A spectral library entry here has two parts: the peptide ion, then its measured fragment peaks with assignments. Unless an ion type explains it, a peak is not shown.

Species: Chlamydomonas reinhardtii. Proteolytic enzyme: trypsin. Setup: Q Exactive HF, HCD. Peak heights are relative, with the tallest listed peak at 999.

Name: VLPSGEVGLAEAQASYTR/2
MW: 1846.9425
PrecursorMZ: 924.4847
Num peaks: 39
129.102 124 internal VG-28
136.076 84 Imm-Y
157.097 291 internal VG
158.092 62 y1-17
167.082 85 internal PS-18
175.119 363 y1
185.092 318 internal PS
185.165 319 a2
187.072 99 internal GE
200.102 68 internal AQ
201.123 84 internal EV-28
213.160 86 b2
224.103 160 internal PSG-18
229.118 79 internal EV
242.114 231 internal PSG
259.141 110 y2-17
274.103 184 internal SGE
276.167 53 y2
286.141 88 internal GEV
343.162 304 internal GEVG
371.156 774 internal PSGE
439.229 84 y3
470.224 238 internal PSGEV
509.233 60 y4-17
526.260 85 y4
597.301 171 y5
725.360 127 y6
796.394 366 y7
907.430 82 y8-18
996.471 522 y9
1109.562 183 y10
1149.556 57 y11-17
1166.581 999 y11
1265.647 351 y12
1394.685 71 y13
1451.724 270 y14
1538.735 184 y15
1618.777 59 y16-17
1635.787 231 y16
Confidence: high, 99%